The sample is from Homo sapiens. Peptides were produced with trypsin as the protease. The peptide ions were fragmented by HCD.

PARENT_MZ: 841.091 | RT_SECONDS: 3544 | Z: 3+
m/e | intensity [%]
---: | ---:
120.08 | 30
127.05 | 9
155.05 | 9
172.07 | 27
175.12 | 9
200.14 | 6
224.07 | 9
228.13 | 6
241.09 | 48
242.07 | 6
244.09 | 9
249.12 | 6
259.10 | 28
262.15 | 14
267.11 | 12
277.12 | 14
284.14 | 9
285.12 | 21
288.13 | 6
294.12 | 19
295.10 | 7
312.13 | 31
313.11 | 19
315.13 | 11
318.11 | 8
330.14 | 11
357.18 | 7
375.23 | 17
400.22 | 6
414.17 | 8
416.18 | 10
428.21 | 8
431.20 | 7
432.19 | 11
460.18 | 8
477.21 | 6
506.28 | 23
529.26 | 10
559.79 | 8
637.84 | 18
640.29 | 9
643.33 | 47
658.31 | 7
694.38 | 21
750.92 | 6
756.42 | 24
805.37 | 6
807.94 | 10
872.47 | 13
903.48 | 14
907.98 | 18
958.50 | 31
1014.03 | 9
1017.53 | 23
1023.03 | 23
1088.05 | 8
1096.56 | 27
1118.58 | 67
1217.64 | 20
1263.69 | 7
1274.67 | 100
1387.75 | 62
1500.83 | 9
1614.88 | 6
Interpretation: GNSAFETAENILGVTNFIHMLSR 0.99
Formula: C110H173N31O35S | Theoretical neutral mass: 2520.2431 Da | Share of listed intensity explained: 85% | Backbone bonds with an ion: 21 of 22 | Protein: FAD-dependent oxidoreductase domain-containing protein 2 (FOXRED2, Q8IWF2) | Protein positions: 222-244 | Taxon: Homo sapiens | Neutral mass: 2520.251 Da
Labelled peaks:
ion	m/z
F immonium	120.08
b2-NH3	155.05
b2	172.07
y1	175.12
int(NI-CO)	200.14
int(NI)	228.13
b3-H2O	241.09
b3-NH3	242.07
int(EN)	244.09
int(FE-CO)	249.12
b3	259.10
y2	262.15
int(FE)	277.12
b4-H2O	312.13
b4-NH3	313.11
int(AEN)	315.13
b4	330.14
int(ENI)	357.18
y3	375.23
int(TAEN)	416.18
int(AENI)	428.21
b5-NH3	460.18
b5	477.21
y4	506.28
int(FIHM)	529.26
y9 2+	559.79
y11 2+	637.84
y5	643.33
y12 2+	694.38
y13 2+	750.92
y6	756.42
y14 2+	807.94
y15 2+	872.47
y7	903.48
y16 2+	907.98
y17 2+	958.50
y18-H2O 2+	1014.03
y8	1017.53
y18 2+	1023.03
y19-NH3 2+	1088.05
y19 2+	1096.56
y9	1118.58
y10	1217.64
y11	1274.67
y12	1387.75
y13	1500.83
y14	1614.88